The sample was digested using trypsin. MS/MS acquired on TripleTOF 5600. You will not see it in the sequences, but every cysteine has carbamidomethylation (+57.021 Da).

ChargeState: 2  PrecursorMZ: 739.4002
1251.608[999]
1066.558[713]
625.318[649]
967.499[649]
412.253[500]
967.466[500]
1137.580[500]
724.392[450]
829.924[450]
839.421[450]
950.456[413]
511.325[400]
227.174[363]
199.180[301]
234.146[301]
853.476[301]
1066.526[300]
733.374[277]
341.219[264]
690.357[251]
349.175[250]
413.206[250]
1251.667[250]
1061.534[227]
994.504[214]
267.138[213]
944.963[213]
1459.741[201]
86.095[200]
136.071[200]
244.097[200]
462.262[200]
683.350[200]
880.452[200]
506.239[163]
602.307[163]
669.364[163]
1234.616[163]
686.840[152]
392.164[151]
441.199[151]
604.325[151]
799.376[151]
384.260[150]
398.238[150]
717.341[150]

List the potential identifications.
  LINAVQDVYLDSK [0.99]

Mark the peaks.
86.095 = immonium L/I, 199.180 = a2, 227.174 = b2, 234.146 = y2, 341.219 = b3, 349.175 = y3, 384.260 = a4, 398.238 = internal-INAV, 412.253 = b4, 462.262 = y4, 511.325 = b5, 625.318 = y5, 724.392 = y6, 839.421 = y7, 853.476 = b8, 950.456 = y8-NH3, 967.466 = y8, 1066.526 = y9, 1137.580 = y10, 1234.616 = y11-NH3, 1251.608 = y11

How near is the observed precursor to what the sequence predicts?
Calculation gives m/z 739.3985, hence an error of +2.3 ppm.

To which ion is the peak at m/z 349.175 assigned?
For m/z 349.175, the assignment is y3: the last 3 residues (DSK), charge 1+.

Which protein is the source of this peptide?
Fructose-bisphosphate aldolase class 1 (fbaB, P0A991), residues 334 to 346.